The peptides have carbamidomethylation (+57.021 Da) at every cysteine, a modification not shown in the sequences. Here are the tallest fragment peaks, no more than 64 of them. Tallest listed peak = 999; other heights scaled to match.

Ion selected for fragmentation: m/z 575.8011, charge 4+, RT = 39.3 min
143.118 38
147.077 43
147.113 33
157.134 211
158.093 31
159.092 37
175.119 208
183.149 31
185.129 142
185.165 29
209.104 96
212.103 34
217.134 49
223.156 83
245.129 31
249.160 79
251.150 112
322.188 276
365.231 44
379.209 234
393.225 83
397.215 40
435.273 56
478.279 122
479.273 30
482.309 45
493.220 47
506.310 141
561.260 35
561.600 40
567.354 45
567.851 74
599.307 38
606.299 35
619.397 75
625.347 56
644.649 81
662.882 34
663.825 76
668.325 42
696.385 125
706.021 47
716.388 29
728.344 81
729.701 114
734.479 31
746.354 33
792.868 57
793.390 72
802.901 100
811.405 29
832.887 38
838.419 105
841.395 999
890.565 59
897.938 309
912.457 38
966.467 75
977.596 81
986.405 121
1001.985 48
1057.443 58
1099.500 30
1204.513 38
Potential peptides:
- LALAHLPEEERTEDAFVGFR (secure)
Modifications: none
Calculated monoisotopic mass: 2299.1597 Da
Explained intensity: 76%
Peak assignments:
* 157.134 = a2
* 158.093 = y1-NH3
* 175.119 = y1
* 185.129 = b2
* 209.104 = internal AH
* 223.156 = internal HL-CO
* 251.150 = internal HL
* 322.188 = y2
* 379.209 = y3
* 393.225 = internal ALAH
* 435.273 = internal LAHL
* 478.279 = y4
* 506.310 = b5
* 561.260 = y14 3+
* 561.600 = y14 3+ iso1
* 599.307 = y10 2+
* 619.397 = b6
* 625.347 = y5
* 644.649 = y16 3+
* 663.825 = y11 2+
* 668.325 = y17 3+
* 696.385 = y6
* 706.021 = y18 3+
* 728.344 = y12 2+
* 729.701 = y19 3+
* 792.868 = y13 2+
* 802.901 = b14 2+
* 811.405 = y7
* 832.887 = y14-NH3 2+
* 838.419 = b15 2+
* 841.395 = y14 2+
* 897.938 = y15 2+
* 966.467 = y16 2+
* 1001.985 = y17 2+

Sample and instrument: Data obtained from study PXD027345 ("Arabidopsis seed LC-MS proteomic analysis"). Derived from Arabidopsis thaliana. Freeze-dried seeds extracted in Tris/sucrose/KCl/MgCl2 buffer with cycloheximide and chloramphenicol; chloroform/methanol precipitation; tryptic digest; Oasis HLB SPE cleanup; nanoAcquity 2-D UPLC coupled to Q Exactive HF. Recorded for this sample: strain: Columbia-0; material: germinating seeds; genotype: wild type; extract: total protein, chloroform/methanol precipitation, tryptic digest. The protease used was trypsin. The measurements used Q Exactive HF as the mass spectrometer and HCD for fragmentation.